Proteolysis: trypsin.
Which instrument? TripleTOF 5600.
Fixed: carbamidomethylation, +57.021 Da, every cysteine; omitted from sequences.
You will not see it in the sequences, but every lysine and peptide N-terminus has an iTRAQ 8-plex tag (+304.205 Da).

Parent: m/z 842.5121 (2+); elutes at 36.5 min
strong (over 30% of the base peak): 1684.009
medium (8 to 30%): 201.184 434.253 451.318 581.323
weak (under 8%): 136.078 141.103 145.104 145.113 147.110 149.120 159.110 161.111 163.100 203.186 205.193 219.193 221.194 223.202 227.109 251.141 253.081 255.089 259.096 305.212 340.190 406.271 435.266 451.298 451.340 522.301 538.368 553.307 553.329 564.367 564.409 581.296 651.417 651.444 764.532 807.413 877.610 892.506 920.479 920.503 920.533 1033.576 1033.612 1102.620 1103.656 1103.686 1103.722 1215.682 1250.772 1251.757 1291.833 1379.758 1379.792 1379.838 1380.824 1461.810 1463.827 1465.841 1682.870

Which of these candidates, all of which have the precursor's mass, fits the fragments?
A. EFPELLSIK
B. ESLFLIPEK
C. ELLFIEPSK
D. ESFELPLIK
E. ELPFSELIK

It's A: EFPELLSIK. Counting the matched b and y ions gives 12 for A, 3 for B, 3 for C, 4 for D and 4 for E.

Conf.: near certain, 99%
Fragment matches: y1 = 451.32, y2 = 564.41, y3 = 651.44, y4 = 764.53, y5 = 877.61, y7 = 1103.69, y8 = 1250.77, b1 = 434.25, b2 = 581.32, b4 = 807.41, b5 = 920.50, b6 = 1033.58, b7-H2O = 1102.62, b8-H2O = 1215.68, a2 = 553.33, a5 = 892.51, prec = 1684.01, int. PEL = 340.19, whole tag = 305.21